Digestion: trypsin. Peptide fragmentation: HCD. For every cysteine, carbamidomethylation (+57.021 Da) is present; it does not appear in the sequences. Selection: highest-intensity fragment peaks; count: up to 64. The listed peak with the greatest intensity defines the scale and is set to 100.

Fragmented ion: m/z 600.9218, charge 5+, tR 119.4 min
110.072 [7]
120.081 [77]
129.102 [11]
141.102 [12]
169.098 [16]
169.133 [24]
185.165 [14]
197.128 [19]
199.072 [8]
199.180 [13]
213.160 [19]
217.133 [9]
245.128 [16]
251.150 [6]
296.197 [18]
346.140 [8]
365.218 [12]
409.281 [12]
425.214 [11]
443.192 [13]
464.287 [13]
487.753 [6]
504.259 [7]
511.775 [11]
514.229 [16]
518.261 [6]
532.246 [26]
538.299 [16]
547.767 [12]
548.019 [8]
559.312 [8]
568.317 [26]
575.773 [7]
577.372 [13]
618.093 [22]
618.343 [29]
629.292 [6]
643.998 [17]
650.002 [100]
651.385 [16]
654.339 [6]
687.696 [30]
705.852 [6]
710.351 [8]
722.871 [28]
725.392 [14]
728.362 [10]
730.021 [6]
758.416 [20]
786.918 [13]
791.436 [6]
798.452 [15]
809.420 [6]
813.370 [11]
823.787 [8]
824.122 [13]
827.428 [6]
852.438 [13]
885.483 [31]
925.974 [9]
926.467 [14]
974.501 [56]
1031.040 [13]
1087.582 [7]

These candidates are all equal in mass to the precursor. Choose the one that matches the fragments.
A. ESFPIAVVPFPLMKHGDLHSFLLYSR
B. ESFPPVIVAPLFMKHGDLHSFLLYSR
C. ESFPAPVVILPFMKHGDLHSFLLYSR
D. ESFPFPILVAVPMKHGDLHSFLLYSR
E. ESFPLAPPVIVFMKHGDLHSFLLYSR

Result: C, ESFPAPVVILPFMKHGDLHSFLLYSR. Ion matches (b and y): 14 for A, 14 for B, 25 for C, 11 for D and 12 for E.

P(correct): 99%
Explained peaks: 110.072 = Imm-H; 120.081 = Imm-F; 141.102 = internal-PA-CO; 169.098 = internal-PA; 169.133 = internal-PV-CO; 185.165 = internal-VI-CO; 197.128 = internal-PV; 199.072 = b2-H2O; 213.160 = internal-VI; 217.133 = internal-FP-CO; 245.128 = internal-FP; 251.150 = internal-LH; 296.197 = internal-PVV; 346.140 = b3-H2O; 365.218 = internal-PAPV; 409.281 = internal-PVVI; 425.214 = y3; 443.192 = b4-H2O; 464.287 = internal-PAPVV; 511.775 = y8++; 514.229 = b5-H2O; 532.246 = b5; 538.299 = y4; 559.312 = y9-H2O++; 568.317 = y9++; 577.372 = internal-PAPVVI; 629.292 = b6; 650.002 = y16+++; 651.385 = y5; 654.339 = y11++; 687.696 = y17+++; 710.351 = b7-H2O; 722.871 = y12++; 725.392 = y18+++; 728.362 = b7; 758.416 = y19+++; 786.918 = y13++; 791.436 = y20+++; 798.452 = y6; 809.420 = b8-H2O; 823.787 = y21+++; 824.122 = y21+++ isotope; 827.428 = b8; 852.438 = y14++; 885.483 = y7; 925.974 = y15++; 974.501 = y16++; 1031.040 = y17++; 1087.582 = y18++